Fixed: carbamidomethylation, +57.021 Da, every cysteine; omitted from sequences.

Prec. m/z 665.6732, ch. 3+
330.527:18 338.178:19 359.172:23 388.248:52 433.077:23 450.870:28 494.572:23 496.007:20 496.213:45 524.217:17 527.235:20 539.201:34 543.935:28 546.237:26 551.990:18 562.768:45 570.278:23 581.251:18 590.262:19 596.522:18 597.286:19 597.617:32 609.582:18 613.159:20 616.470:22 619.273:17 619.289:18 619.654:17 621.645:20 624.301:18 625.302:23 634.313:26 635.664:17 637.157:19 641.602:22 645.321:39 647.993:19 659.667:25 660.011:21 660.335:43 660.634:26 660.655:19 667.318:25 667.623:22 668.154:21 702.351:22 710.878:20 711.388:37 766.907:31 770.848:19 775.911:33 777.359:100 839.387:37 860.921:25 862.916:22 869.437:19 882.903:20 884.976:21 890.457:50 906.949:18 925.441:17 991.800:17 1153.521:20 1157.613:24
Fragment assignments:
388.248 → y3
562.768 → b10^2
659.667 → parent-H2O^3
711.388 → y12^2
766.907 → y13-H2O^2
775.911 → y13^2
839.387 → b7
860.921 → b15^2
890.457 → y15^2
Peptide: SQTQEHKPSTQNLQLQK - uncertain, 55%
Neutral mass: 1993.998 Da

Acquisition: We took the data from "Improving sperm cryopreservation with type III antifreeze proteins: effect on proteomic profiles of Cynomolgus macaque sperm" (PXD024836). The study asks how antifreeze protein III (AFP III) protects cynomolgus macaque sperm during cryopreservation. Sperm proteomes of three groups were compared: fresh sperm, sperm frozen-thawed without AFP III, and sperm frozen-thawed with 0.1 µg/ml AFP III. Experimental condition: organism: Macaca fascicularis; material: sperm. Digestion: trypsin. Which instrument? timsTOF Pro.